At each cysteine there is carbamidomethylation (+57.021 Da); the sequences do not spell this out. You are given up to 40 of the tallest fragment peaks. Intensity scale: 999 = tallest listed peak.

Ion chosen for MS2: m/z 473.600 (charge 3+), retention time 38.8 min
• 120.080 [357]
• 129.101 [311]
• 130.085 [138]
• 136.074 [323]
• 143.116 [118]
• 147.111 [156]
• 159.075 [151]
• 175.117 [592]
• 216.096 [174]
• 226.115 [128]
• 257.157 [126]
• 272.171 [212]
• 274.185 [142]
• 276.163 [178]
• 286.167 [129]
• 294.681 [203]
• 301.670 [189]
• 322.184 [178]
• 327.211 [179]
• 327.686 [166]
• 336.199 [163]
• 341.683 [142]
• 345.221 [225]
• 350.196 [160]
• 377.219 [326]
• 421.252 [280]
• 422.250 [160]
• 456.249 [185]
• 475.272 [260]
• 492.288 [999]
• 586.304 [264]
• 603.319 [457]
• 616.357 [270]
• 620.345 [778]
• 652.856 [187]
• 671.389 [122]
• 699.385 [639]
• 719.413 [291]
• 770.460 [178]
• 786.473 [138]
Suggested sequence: LGRFPQVQAFVR isolated at M+1, 0.90
Mods: none | Explained intensity: 56%
Ion assignments: 175.117 (y1) | 274.185 (y2) | 421.252 (y3) | 492.288 (y4) | 620.345 (y5) | 719.413 (y6) | 652.856 (y11^2) | 327.211 (b3) | 286.167 (b5^2) | 699.385 (b6) | 350.196 (b6^2) | 257.157 (y2-17) | 603.319 (y5-17) | 341.683 (b6-17^2) | 143.116 (a2) | 671.389 (a6) | 226.115 (int PQ) | 120.080 (imm F)

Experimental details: This one is from Homo sapiens. The digesting enzyme was trypsin. Precursors were fragmented using HCD.